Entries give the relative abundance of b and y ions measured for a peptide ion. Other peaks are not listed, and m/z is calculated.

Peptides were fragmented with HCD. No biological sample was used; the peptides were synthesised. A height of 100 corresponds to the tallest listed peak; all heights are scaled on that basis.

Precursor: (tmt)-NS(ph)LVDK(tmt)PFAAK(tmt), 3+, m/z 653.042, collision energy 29
344.213 6 b(1)
376.276 12 y(1)
447.313 5 y(2)
511.211 7 b(2)
518.350 5 y(3)
560.368 100 y(6)²⁺
598.328 29 b(6)²⁺
617.882 15 y(7)²⁺
646.854 2 b(7)²⁺
665.418 5 y(4)
667.416 11 y(8)²⁺
720.389 2 b(8)²⁺
723.364 5 b(4)
723.958 25 y(9)²⁺
755.907 2 b(9)²⁺
762.471 23 y(5)
791.426 2 b(10)²⁺
838.391 17 b(5)

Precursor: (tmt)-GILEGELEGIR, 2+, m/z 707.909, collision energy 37
175.119 83 y(1)
287.192 55 b(1)
288.203 9 y(2)
345.224 96 y(3)
400.276 62 b(2)
474.267 8 y(4)
513.360 39 b(3)
587.351 42 y(5)
642.402 49 b(4)
699.424 38 b(5)
716.394 3 y(6)
773.415 56 y(7)
828.466 100 b(6)
902.458 22 y(8)
941.551 32 b(7)
1015.542 35 y(9)
1070.593 32 b(8)
1127.615 36 b(9)
1128.626 29 y(10)
1240.699 15 b(10)

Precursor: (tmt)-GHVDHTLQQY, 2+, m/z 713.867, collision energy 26
182.081 5 y(1)
310.140 15 y(2)
388.206 5 b(5)²⁺
424.251 5 b(2)
438.198 10 y(3)
438.730 23 b(6)²⁺
495.272 19 b(7)²⁺
523.319 8 b(3)
551.282 6 y(4)
559.301 93 b(8)²⁺
623.331 100 b(9)²⁺
638.346 26 b(4)
775.405 23 b(5)
789.389 8 y(6)
876.453 22 b(6)
904.416 4 y(7)
989.537 46 b(7)
1117.595 29 b(8)

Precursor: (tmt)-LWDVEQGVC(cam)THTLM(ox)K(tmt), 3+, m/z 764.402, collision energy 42
343.254 58 b(1)
376.276 53 y(1)
437.755 3 y(5)²⁺
523.311 8 y(2)
529.334 13 b(2)
636.395 7 y(3)
644.361 100 b(3)
737.443 6 y(4)
743.429 40 b(4)
872.472 34 b(5)
874.502 4 y(5)
1000.530 14 b(6)
1057.552 28 b(7)
1156.620 10 b(8)
1316.651 3 b(9)
1417.698 1 b(10)

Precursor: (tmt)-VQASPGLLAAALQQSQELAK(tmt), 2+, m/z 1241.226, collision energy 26
329.239 22 b(1)
376.276 46 y(1)
447.313 27 y(2)
457.297 18 b(2)
528.334 36 b(3)
560.397 21 y(3)
615.366 100 b(4)
689.440 11 y(4)
769.441 6 b(6)
817.498 7 y(5)
882.525 18 b(7)
904.530 18 y(6)
934.046 17 y(16)²⁺
977.562 5 y(17)²⁺
995.609 26 b(8)
1032.589 16 y(7)
1066.646 23 b(9)
1077.110 12 y(19)²⁺
1137.683 16 b(10)
1160.647 19 y(8)
1208.720 18 b(11)
1273.731 15 y(9)
1321.804 15 b(12)
1344.768 13 y(10)
1415.806 14 y(11)
1449.863 8 b(13)
1486.843 12 y(12)
1577.921 6 b(14)
1599.927 5 y(13)
1867.085 11 y(16)

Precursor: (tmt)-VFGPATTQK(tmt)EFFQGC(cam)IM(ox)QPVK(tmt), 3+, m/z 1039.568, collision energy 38
329.239 67 b(1)
376.276 72 y(1)
475.344 6 y(2)
476.307 29 b(2)
533.328 23 b(3)
572.397 100 y(3)
630.381 1 b(4)
694.919 13 b(9)²⁺
700.456 10 y(4)
701.418 9 b(5)
759.440 19 b(10)²⁺
802.466 6 b(6)
832.974 13 b(11)²⁺
847.491 3 y(5)
903.514 3 b(7)
906.508 10 b(12)²⁺
970.538 10 b(13)²⁺
999.048 4 b(14)²⁺
1031.572 4 b(8)
1079.064 10 b(15)²⁺
1135.606 4 b(16)²⁺
1177.627 7 y(8)

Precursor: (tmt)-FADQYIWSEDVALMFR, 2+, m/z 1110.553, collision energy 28
175.119 21 y(1)
322.187 7 y(2)
377.239 32 b(1)
448.276 19 b(2)
453.228 5 y(3)
563.303 100 b(3)
566.312 6 y(4)
637.349 11 y(5)
691.361 27 b(4)
736.417 73 y(6)
851.444 10 y(7)
854.425 39 b(5)
967.509 52 b(6)
1067.519 35 y(9)
1153.588 24 b(7)
1240.620 7 b(8)
1253.598 41 y(10)
1366.682 27 y(11)
1484.690 38 b(10)
1529.746 16 y(12)
1654.795 6 b(12)
1657.804 45 y(13)
1772.831 12 y(14)
1843.868 8 y(15)